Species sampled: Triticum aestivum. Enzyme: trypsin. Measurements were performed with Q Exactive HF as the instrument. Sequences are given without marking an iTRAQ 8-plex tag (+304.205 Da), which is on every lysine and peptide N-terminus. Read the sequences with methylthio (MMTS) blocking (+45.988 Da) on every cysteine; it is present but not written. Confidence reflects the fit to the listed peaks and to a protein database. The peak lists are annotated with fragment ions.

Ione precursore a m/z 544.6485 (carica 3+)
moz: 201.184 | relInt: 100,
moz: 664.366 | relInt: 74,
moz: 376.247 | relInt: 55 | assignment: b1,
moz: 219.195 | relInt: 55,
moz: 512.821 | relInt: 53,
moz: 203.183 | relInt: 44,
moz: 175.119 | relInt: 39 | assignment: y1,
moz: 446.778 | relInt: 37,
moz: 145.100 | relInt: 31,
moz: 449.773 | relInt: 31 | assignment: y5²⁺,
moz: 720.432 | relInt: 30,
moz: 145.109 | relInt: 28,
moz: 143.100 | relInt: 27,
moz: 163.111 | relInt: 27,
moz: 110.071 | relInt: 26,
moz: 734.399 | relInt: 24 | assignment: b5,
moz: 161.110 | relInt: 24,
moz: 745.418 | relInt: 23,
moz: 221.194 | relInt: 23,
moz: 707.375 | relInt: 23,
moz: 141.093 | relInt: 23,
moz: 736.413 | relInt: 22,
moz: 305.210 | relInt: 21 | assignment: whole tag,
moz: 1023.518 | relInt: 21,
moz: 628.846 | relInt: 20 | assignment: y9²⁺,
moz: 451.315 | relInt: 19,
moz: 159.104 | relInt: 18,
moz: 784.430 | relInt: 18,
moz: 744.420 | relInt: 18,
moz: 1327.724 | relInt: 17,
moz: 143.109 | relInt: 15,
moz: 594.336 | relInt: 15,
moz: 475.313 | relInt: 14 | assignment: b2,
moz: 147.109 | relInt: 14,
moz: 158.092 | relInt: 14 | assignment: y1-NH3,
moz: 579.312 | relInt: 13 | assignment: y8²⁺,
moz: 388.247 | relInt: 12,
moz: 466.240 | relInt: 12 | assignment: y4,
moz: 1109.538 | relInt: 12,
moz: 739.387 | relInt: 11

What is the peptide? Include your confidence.
- AVGSDKSFGR (secure)

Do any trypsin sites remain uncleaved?
The count is 1, after K6.

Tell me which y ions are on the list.
y1, y4, y5, y8 and y9.

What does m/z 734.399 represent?
The ion at m/z 734.399 is b5, corresponding to the first 5 residues (AVGSD), charge 1+.

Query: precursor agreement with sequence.
Against the calculated m/z of 544.6490, the error is -1.0 ppm.